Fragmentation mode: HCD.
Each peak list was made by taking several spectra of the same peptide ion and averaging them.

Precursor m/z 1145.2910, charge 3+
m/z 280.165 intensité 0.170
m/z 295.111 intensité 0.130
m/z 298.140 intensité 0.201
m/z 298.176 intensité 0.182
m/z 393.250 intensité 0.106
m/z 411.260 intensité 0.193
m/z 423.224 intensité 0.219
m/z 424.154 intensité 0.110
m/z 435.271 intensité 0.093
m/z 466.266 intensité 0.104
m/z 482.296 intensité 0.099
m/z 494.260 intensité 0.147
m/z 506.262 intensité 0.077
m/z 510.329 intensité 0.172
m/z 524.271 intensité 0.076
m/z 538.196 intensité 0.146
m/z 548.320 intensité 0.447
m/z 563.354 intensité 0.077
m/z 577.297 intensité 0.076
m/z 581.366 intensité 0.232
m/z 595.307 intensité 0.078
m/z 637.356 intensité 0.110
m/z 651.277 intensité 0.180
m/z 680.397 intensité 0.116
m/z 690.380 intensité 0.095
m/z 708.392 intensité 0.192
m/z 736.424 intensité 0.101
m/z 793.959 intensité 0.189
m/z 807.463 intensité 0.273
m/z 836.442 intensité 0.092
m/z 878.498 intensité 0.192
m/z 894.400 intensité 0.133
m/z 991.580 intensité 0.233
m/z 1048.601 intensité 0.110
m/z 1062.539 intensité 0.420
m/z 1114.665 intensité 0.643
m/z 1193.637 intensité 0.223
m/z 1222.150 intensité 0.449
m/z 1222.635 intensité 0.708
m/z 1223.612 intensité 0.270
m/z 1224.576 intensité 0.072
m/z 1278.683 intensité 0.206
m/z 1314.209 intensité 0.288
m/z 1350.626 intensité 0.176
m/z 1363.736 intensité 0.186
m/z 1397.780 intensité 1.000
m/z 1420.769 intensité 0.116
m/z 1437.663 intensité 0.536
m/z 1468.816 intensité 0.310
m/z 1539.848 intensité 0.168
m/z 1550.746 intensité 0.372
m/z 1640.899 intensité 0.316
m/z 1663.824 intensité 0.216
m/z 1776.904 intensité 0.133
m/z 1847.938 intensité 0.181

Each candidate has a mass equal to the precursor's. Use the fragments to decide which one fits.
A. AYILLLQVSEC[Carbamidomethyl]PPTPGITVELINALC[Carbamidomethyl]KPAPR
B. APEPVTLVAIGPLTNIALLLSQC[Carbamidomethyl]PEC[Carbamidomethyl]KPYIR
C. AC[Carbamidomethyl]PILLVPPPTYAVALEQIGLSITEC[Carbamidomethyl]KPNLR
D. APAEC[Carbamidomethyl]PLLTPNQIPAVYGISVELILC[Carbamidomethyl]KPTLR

Option B. Matched ions (b and y): 0 for A, 22 for B, 0 for C and 0 for D.

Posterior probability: 0.99
Identified fragments: 280.165: internal-PVT-18; 298.140: b3; 298.176: internal-PVT; 411.260: internal-PVTL; 423.224: internal-PEPV; 466.266: a5; 494.260: b5; 510.329: internal-PVTLV; 524.271: internal-PEPVT; 548.320: y4; 577.297: b6-18; 581.366: internal-PVTLVA; 595.307: b6; 637.356: internal-PEPVTL; 680.397: a7; 690.380: b7-18; 708.392: b7; 807.463: b8; 836.442: y6; 878.498: b9; 991.580: b10; 1048.601: b11; 1062.539: y8; 1193.637: y20^2; 1222.150: y21^2; 1222.635: y21^2+i; 1278.683: y22^2; 1314.209: y23^2; 1350.626: y10; 1363.736: y24^2; 1437.663: y11; 1550.746: y12; 1663.824: y13; 1776.904: y14; 1847.938: y15